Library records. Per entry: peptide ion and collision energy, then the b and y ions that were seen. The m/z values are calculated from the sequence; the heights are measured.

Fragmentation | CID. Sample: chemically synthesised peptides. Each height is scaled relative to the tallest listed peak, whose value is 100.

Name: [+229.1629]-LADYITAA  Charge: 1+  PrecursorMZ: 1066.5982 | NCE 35
977.551 (66%) b7 / 906.513 (60%) b6 / 805.466 (100%) b5 / 692.382 (74%) b4 / 529.318 (84%) b3 /
414.291 (7%) b2 / 343.254 (5%) b1

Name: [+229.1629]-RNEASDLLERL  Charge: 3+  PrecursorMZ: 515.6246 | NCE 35
916.510 (9%) y8 / 845.473 (9%) y7 / 758.441 (9%) y6 / 643.414 (48%) y5 / 629.357 (52%) b3 /
564.814 (35%) b8^2+ / 530.330 (26%) y4 / 508.272 (13%) b7^2+ / 500.314 (4%) b2 / 451.730 (100%) b6^2+ /
417.246 (13%) y3 / 350.701 (4%) b4^2+ / 315.182 (22%) b3^2+ / 288.203 (13%) y2 / 250.661 (9%) b2^2+

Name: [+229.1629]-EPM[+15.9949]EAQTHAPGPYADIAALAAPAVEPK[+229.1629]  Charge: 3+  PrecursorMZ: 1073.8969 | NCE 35
1431.239 (2%) y26^2+ / 1379.846 (2%) y12 / 1374.181 (8%) b25^2+ / 1309.660 (4%) b24^2+ / 1266.762 (4%) y11 /
1260.125 (2%) b23^2+ / 1244.673 (1%) y23^2+ / 1240.583 (15%) b9 / 1224.607 (1%) b22^2+ / 1195.725 (4%) y10 /
1176.081 (100%) b21^2+ / 1169.546 (5%) b8 / 1145.126 (3%) y21^2+ / 1140.562 (60%) b20^2+ / 1124.688 (5%) y9 /
1105.043 (16%) b19^2+ / 1094.602 (1%) y20^2+ / 1048.501 (8%) b18^2+ / 1032.487 (2%) b7 / 1026.072 (2%) y19^2+ /
1012.983 (15%) b17^2+ / 1011.604 (16%) y8 / 990.554 (6%) y18^2+ / 977.464 (10%) b16^2+ / 942.027 (9%) y17^2+ /
940.567 (20%) y7 / 931.439 (2%) b6 / 920.922 (9%) b15^2+ / 869.529 (63%) y6 / 863.409 (3%) b14^2+ /
827.890 (3%) b13^2+ / 772.477 (2%) y5 / 732.344 (1%) b4 / 701.440 (3%) y4 / 690.427 (1%) y12^2+ /
620.795 (1%) b9^2+ / 603.301 (2%) b3 / 602.371 (4%) y3 / 585.277 (1%) b8^2+ / 473.328 (17%) y2 /
376.276 (2%) y1 / 359.213 (1%) b1

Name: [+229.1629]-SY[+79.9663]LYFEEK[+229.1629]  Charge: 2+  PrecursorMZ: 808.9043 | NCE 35
1300.606 (14%) y7 / 1241.533 (80%) b7 / 1112.490 (100%) b6 / 1057.577 (42%) y6 / 983.448 (53%) b5 /
944.493 (77%) y5 / 836.379 (67%) b4 / 781.429 (90%) y4 / 673.316 (50%) b3 / 650.807 (1%) y7^2+ /
634.361 (66%) y3 / 560.232 (14%) b2 / 505.318 (98%) y2 / 376.276 (86%) y1 / 317.202 (14%) b1

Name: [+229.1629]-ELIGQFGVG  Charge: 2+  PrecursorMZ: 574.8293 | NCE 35
974.551 (100%) b7 / 917.529 (45%) b6 / 770.461 (73%) b5 / 677.362 (9%) y7 / 585.381 (36%) b3 /
564.278 (36%) y6 / 472.297 (18%) b2 / 379.198 (45%) y4 / 232.129 (18%) y3

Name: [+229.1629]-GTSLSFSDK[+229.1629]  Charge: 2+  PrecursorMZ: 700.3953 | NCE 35
1113.599 (6%) y8 / 1024.515 (100%) b8 / 1012.551 (13%) y7 / 925.519 (10%) y6 / 909.488 (8%) b7 /
822.456 (10%) b6 / 812.435 (33%) y5 / 725.403 (15%) y4 / 675.387 (17%) b5 / 588.355 (22%) b4 /
578.335 (17%) y3 / 491.303 (7%) y2 / 475.271 (17%) b3 / 388.239 (8%) b2 / 376.276 (87%) y1 /
287.192 (5%) b1

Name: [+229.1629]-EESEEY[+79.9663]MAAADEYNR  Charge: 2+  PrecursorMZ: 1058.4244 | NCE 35
1941.730 (8%) b14 / 1827.687 (4%) b13 / 1757.636 (3%) y14 / 1664.624 (10%) b12 / 1628.593 (25%) y13 /
1535.581 (72%) b11 / 1420.554 (21%) b10 / 1412.519 (9%) y11 / 1349.517 (39%) b9 / 1283.476 (18%) y10 /
1278.480 (37%) b8 / 1207.443 (26%) b7 / 1076.402 (19%) b6 / 1040.447 (75%) y9 / 909.406 (26%) y8 /
879.322 (1%) y14^2+ / 838.369 (32%) y7 / 833.373 (31%) b5 / 814.800 (1%) y13^2+ / 771.284 (1%) y12^2+ /
767.332 (29%) y6 / 704.330 (28%) b4 / 696.295 (23%) y5 / 581.268 (100%) y4 / 575.287 (14%) b3 /
488.255 (35%) b2 / 452.225 (19%) y3 / 359.213 (15%) b1

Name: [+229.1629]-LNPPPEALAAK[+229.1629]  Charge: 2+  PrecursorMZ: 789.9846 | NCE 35
1236.715 (23%) y10 / 1203.693 (6%) b10 / 1132.656 (7%) b9 / 1122.672 (100%) y9 / 1061.619 (5%) b8 /
1025.619 (30%) y8 / 948.535 (3%) b7 / 928.567 (17%) y7 / 877.498 (7%) b6 / 831.514 (1%) y6 /
748.456 (1%) b5 / 702.471 (13%) y5 / 651.403 (2%) b4 / 631.434 (8%) y4 / 618.861 (2%) y10^2+ /
561.840 (29%) y9^2+ / 554.350 (12%) b3 / 518.350 (13%) y3 / 513.313 (19%) y8^2+ / 464.787 (2%) y7^2+ /
457.297 (71%) b2 / 447.313 (14%) y2 / 376.276 (10%) y1 / 343.254 (24%) b1